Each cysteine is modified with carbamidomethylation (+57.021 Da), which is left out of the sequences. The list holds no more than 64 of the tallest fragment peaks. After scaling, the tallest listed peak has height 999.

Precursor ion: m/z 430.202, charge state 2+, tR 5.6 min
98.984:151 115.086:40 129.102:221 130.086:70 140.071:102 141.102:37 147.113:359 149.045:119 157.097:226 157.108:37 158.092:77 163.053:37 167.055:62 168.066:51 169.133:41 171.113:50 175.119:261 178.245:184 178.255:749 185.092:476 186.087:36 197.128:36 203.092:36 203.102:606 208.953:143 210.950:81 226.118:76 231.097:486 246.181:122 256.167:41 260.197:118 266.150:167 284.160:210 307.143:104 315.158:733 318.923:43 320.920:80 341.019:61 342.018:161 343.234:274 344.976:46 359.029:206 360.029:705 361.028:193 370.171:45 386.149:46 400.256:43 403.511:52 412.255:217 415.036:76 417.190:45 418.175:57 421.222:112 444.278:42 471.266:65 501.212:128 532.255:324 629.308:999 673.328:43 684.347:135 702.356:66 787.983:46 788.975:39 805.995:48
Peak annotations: 129.10: y1-H2O; 130.09: y1-NH3; 147.11: y1; 203.10: a2; 231.10: b2; 307.14: y2; 315.16: y5 2+; 386.15: internal-PQC; 417.19: y3-H2O; 418.18: y3-NH3; 532.26: y4; 629.31: y5
Candidate peptides:
#1 TEPPQCK - 90%
PTMs: only the fixed ones
Formula: C35H58N10O13S
Calculated mass: 858.3906 Da
Intensity explained: 38%
Cleavages seen: 4 of 6
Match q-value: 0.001
Neutral mass: 858.389 Da

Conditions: Species: Homo sapiens. Proteolysis: trypsin. Acquisition details: instrument Orbitrap Fusion Lumos, fragmentation HCD.